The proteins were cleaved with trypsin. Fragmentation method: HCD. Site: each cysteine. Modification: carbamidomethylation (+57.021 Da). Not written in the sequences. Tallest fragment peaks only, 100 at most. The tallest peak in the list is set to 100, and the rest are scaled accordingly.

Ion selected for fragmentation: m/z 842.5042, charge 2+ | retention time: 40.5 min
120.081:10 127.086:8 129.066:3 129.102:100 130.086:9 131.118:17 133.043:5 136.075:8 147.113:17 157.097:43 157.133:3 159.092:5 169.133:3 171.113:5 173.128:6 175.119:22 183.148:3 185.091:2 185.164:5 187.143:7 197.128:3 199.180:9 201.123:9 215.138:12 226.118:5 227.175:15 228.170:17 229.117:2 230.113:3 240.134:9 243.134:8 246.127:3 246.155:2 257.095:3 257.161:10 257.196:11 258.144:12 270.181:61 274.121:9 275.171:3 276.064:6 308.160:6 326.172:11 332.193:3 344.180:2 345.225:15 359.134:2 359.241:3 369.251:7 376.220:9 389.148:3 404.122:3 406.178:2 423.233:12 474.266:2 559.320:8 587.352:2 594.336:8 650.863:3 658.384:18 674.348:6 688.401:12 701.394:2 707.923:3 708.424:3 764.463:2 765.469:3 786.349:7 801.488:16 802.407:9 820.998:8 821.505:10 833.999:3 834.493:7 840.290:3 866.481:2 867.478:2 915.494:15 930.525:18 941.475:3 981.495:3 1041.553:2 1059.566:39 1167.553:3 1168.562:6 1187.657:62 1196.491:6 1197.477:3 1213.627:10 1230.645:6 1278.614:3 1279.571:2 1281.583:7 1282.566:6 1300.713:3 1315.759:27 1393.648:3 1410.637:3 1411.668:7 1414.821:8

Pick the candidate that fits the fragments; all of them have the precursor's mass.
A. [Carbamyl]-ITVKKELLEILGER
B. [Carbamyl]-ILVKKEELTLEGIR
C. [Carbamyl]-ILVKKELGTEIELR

B
Looking at matched b and y ions, we get 6 for A, 18 for B and 13 for C.

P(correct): 0.99
Ions assigned: 175.12 y1, 345.23 y3, 474.27 y4, 587.35 y5, 688.40 y6, 801.49 y7, 930.53 y8, 1059.57 y9, 1187.66 y10, 594.34 y10 2+, 1315.76 y11, 658.38 y11 2+, 1414.82 y12, 707.92 y12 2+, 764.46 y13 2+, 157.10 b1, 270.18 b2, 369.25 b3, 1041.55 y9-H2O, 129.10 a1, 834.00 prec-NH3 2+, 171.11 internal-GI, 187.14 internal-LT-CO, 197.13 internal-LT-H2O, 215.14 internal-LT, 228.17 internal-VK, 240.13 internal-KE-H2O, 243.13 internal-EL, 257.20 internal-KK, 258.14 internal-KE, 326.17 internal-ELT-H2O, 344.18 internal-ELT, 708.42 y12 2+ M+1